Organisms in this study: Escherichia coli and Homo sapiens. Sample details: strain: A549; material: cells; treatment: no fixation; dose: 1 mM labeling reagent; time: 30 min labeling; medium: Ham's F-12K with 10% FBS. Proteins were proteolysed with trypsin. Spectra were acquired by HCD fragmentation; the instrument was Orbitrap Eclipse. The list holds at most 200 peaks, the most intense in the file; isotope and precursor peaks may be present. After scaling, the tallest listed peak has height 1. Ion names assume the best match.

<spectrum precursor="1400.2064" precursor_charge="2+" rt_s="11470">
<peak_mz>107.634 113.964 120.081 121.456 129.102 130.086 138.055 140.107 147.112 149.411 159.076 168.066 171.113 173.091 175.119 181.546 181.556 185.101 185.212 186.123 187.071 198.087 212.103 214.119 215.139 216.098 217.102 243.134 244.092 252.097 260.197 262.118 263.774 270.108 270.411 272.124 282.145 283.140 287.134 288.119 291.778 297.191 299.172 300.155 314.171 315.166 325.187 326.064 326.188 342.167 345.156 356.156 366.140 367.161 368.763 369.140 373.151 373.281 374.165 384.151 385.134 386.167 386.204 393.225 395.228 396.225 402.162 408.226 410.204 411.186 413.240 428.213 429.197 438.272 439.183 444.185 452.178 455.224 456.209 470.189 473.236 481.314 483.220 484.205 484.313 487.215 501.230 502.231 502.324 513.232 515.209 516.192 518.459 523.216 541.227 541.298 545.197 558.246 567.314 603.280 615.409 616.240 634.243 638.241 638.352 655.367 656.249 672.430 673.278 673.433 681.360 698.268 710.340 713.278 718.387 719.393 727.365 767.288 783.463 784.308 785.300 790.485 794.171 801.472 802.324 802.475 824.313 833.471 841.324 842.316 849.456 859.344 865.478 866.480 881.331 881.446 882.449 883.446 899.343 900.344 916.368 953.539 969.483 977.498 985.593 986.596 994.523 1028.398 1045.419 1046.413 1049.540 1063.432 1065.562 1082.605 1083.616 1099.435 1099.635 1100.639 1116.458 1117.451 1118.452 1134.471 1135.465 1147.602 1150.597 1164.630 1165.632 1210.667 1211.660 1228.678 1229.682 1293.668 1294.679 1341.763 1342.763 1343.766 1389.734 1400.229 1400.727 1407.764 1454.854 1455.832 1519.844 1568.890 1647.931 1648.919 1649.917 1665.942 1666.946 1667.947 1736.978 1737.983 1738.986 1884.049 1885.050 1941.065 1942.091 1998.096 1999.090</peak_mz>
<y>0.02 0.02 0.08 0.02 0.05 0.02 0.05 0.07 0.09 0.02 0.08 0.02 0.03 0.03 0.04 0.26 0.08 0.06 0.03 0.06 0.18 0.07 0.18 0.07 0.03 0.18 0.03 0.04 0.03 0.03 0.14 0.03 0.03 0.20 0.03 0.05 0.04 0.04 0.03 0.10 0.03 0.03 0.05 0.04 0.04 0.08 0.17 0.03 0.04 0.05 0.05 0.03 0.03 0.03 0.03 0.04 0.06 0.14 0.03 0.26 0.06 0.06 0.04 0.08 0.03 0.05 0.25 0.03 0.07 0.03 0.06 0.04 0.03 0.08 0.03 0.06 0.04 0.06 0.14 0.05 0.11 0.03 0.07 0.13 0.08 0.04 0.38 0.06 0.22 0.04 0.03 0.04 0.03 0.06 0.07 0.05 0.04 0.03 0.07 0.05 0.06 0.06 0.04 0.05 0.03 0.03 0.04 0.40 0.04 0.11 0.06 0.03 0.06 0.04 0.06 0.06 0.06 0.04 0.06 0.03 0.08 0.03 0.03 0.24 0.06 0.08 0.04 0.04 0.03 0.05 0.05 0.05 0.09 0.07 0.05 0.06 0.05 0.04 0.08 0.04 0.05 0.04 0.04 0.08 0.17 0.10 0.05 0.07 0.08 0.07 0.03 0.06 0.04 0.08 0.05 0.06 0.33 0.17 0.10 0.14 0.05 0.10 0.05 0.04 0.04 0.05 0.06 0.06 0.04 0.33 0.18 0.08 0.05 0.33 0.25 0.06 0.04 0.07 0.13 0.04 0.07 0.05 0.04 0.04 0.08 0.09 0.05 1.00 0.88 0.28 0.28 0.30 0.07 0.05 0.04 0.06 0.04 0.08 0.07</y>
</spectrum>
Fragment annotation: y1 +K at 147.112, y2 +L at 260.197, y3 +L at 373.281, y4 +E at 502.324, y5 +L at 615.409, y6 +G at 672.430, y7 +E at 801.472, y8 +K[+56.0262] at 985.593, y9 +N at 1099.635, y10 +E at 1228.678, y11 +L at 1341.763, y12 +I at 1454.854, y13 +N at 1568.890, y14 +P at 1665.942, y14++ at 833.471, y15 +A at 1736.978, y16 +F at 1884.049, y17 +G at 1941.065, y18 +G at 1998.096, b2 +DA at 187.071, b3 +T at 288.119, b4 +N at 402.162, b5 +V at 501.230, b6 +G at 558.246, b7 +D at 673.278, b8 +E at 802.324, b9 +G at 859.344, b10 +G at 916.368, b11 +F at 1063.432, b12 +A at 1134.471, y1-H2O at 129.102, y1-NH3 at 130.086, y4-H2O at 484.313, y7-H2O at 783.463, y9-NH3 at 1082.605, y10-H2O at 1210.667, y14-H2O at 1647.931, y14-NH3 at 1648.919, b3-H2O at 270.108, b4-H2O at 384.151, b4-NH3 at 385.134, b5-H2O at 483.220, b5-NH3 at 484.205, b6-NH3 at 541.227, b7-NH3 at 656.249, b8-H2O at 784.308, b8-NH3 at 785.300, b9-NH3 at 842.316, b10-NH3 at 899.343, b11-H2O at 1045.419, b12-H2O at 1116.458, b12-NH3 at 1117.451, a2 at 159.076, a4 at 374.165, a5 at 473.236, internal GL at 171.113, internal AT at 173.091, internal NV-CO at 186.123, internal TN-H2O at 198.087, internal PN at 212.103, internal NV at 214.119, internal LE-CO at 215.139, internal TN at 216.098, internal LE at 243.134, internal EN at 244.092, internal GGF at 262.118, internal VGD at 272.124, internal EGL-H2O at 282.145, internal APN at 283.140, internal ATN at 287.134, internal NK[+56.0262] at 299.172, internal EGL at 300.155, internal K[+56.0262]E at 314.171, internal TNV at 315.166, internal PNI at 325.187, internal NVGD at 386.167, internal ATNV at 386.204, internal APNI at 396.225, internal ENK[+56.0262]-H2O at 410.204, internal GLEL at 413.240, internal ENK[+56.0262] at 428.213, internal EGLE at 429.197, internal PNIL at 438.272, internal LENK[+56.0262] at 541.298, internal PNILE at 567.314, internal PNILEN at 681.360, F immonium at 120.081, internal TN M+1 at 217.102, internal PNI M+1 at 326.188, b5 M+1 at 502.231, y6 M+1 at 673.433, y7 M+1 at 802.475, b10-NH3 M+1 at 900.344, y8 M+1 at 986.596, b11-H2O M+1 at 1046.413, y9-NH3 M+1 at 1083.616, y9 M+1 at 1100.639, b12-NH3 M+1 at 1118.452, b12 M+1 at 1135.465, y10-H2O M+1 at 1211.660, y10 M+1 at 1229.682, y11 M+1 at 1342.763, y11 M+2 at 1343.766, y14-NH3 M+1 at 1649.917, y14 M+1 at 1666.946, y14 M+2 at 1667.947, y15 M+1 at 1737.983, y15 M+2 at 1738.986, y16 M+1 at 1885.050, y18 M+1 at 1999.090
Plausible peptides:
- DATNVGDEGGFAPNILENK[+56.0262]EGLELLK, 0.90
Molecular formula: C122H195N31O44 | Cleavages seen: 24 of 25 | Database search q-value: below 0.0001 | Protein match: Alpha-enolase (ENO1, P06733) | Measured neutral mass: 2798.398 Da | Order taken from the database: D1-A2